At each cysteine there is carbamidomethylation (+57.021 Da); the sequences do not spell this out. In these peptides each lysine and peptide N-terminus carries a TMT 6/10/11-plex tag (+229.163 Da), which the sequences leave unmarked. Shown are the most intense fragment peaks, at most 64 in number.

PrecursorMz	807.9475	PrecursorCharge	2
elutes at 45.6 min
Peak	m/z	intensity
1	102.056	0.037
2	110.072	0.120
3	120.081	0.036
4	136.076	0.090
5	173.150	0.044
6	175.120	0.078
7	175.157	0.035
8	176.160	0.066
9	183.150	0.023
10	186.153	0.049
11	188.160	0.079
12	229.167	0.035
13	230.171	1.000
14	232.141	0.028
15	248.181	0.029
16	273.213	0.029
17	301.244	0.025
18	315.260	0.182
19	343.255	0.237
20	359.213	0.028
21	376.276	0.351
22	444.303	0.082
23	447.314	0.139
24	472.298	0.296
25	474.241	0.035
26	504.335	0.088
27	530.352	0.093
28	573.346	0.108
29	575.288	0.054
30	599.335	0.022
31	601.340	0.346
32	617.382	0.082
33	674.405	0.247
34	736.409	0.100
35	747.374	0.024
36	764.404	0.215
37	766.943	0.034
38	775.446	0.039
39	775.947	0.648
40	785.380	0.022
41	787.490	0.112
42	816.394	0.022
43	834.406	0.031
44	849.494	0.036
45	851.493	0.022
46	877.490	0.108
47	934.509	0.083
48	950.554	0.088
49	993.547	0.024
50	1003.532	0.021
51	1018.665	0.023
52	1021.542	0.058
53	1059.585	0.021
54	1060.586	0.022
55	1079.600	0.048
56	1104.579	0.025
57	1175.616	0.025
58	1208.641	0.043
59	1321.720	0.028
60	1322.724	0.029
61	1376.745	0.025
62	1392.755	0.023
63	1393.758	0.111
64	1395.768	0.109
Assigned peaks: 376.276 [y1] | 447.314 [y2] | 851.493 [y6] | 343.255 [b1] | 472.298 [b2] | 601.340 [b3] | 764.404 [b4] | 877.490 [b5] | 934.509 [b6] | 1021.542 [b7] | 530.352 [y3-CH4SO] | 617.382 [y4-CH4SO] | 674.405 [y5-CH4SO] | 787.490 [y6-CH4SO] | 950.554 [y7-CH4SO] | 1079.600 [y8-CH4SO] | 1208.641 [y9-CH4SO] | 1003.532 [b7-H2O] | 1104.579 [b8-CH4SO] | 1175.616 [b9-CH4SO] | 315.260 [a1] | 444.303 [a2] | 573.346 [a3] | 736.409 [a4] | 849.494 [a5] | 993.547 [a7] | 775.947 [prec-CH4SO++] | 102.056 [Imm-E] | 136.076 [Imm-Y] | 230.171 [intact tag]
Putative IDs: {"LEEYLGSM[Oxidation]AK": "near certain"}
Modified residues: oxidation on M8
Monoisotopic mass: 1613.8740 Da
Precursor mass error: +4.0 ppm
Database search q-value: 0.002
Order taken from the database: none

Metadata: Sampled organism(s): Mus musculus. The sample: strain: C57BL/6 background; material: tibialis anterior muscle; health: mixed: healthy and Duchenne muscular dystrophy models; multiplexed genotypes: wild type, mdx, mdx52 (3 mice each); fraction: IEF fraction 48. Proteins were proteolysed with trypsin. Note that the data were acquired on Q Exactive with HCD fragmentation.